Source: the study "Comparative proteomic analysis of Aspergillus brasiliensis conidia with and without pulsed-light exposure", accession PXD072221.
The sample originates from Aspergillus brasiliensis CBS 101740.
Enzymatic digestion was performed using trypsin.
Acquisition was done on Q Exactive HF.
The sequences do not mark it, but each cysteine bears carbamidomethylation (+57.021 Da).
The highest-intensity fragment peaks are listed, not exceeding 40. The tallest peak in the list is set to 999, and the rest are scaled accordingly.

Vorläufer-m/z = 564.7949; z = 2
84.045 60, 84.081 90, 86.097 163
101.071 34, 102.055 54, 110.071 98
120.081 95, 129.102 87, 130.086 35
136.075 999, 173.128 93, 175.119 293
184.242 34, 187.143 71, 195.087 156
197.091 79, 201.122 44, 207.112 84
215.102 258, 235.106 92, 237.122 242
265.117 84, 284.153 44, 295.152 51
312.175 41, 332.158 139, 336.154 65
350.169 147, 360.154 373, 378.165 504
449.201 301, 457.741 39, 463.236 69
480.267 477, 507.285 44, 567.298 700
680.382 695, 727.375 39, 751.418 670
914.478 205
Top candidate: [Acetyl]-ATYALSPAHR, probability 0.99
Modifications: acetylation on the N-terminus; Elemental formula: C50H77N15O15; Calculated monoisotopic mass: 1127.5724 Da; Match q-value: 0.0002; Taxon: Aspergillus brasiliensis; Neutral mass: 1127.575 Da
Ions assigned: 175.119 [y1+], 312.175 [y2+], 480.267 [y4+], 567.298 [y5+], 284.153 [y5++], 680.382 [y6+], 751.418 [y7+], 914.478 [y8+], 457.741 [y8++], 215.102 [b2+], 378.165 [b3+], 449.201 [b4+], 295.152 [y2-NH3+], 463.236 [y4-NH3+], 197.091 [b2-H2O+], 360.154 [b3-H2O+], 350.169 [a3+], 173.128 [LS-CO internal], 201.122 [LS internal], 207.112 [YA-CO internal], 235.106 [YA internal], 237.122 [TY-CO internal], 265.117 [TY internal], 336.154 [TYA internal], 86.097 [immonium L/I], 110.071 [immonium H], 136.075 [immonium Y]